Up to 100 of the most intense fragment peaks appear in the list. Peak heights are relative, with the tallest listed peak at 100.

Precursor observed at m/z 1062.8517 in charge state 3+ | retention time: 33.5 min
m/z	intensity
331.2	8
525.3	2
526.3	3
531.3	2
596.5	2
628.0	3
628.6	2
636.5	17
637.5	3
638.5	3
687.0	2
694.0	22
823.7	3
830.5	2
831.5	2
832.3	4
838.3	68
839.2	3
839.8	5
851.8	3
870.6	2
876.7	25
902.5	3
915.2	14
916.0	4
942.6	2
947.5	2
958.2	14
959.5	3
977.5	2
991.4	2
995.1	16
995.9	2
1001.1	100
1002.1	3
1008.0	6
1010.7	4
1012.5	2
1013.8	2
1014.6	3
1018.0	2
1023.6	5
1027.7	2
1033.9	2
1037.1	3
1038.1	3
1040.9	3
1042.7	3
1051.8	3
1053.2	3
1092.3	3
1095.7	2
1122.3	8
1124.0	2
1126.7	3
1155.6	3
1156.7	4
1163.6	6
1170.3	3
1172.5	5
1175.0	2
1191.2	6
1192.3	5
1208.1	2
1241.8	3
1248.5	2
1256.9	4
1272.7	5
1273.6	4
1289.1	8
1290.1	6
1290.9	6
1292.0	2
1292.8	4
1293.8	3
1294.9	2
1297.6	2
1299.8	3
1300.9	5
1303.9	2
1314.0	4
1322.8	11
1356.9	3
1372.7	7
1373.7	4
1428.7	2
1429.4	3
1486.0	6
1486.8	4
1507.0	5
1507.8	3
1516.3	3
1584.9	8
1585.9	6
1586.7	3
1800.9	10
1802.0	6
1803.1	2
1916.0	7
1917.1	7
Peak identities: 331.2 [y2] | 636.5 [y11++] | 694.0 [y12++] | 1122.3 [y20++] | 1256.9 [y22++] | 838.3 [y22+++] | 876.7 [y23+++] | 915.2 [y24+++] | 1001.1 [y26+++] | 1172.5 [b10] | 1372.7 [b12] | 1584.9 [b14] | 1800.9 [b16] | 1916.0 [b17] | 1322.8 [b24++] | 1507.0 [b27++] | 525.3 [y4-H2O] | 526.3 [y4-NH3] | 995.1 [y26-H2O+++] | 1373.7 [b12 isotope] | 1585.9 [b14 isotope] | 1802.0 [b16 isotope] | 1917.1 [b17 isotope]
Hits: {"ADEEDDIRVETVLVTDDVVSSENIPDRR": "very high, 99%"}
Chemical formula: C131H216N38O54 | Calculated monoisotopic mass: 3185.5324 Da | Precursor mass error: +0.3 ppm | Share of listed intensity explained: 59% | Bonds covered: 13 of 27 | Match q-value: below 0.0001

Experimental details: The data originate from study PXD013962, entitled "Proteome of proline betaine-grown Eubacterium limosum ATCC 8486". The sample originates from Eubacterium limosum. Recorded for this sample: strain: ATCC 8486; material: cells; medium: defined medium with 50 mM proline betaine; treatment: growth substrate proline betaine. Proteins were cut into peptides with trypsin. Data acquired on Orbitrap Fusion. Fragment tolerance: 0.5 m/z.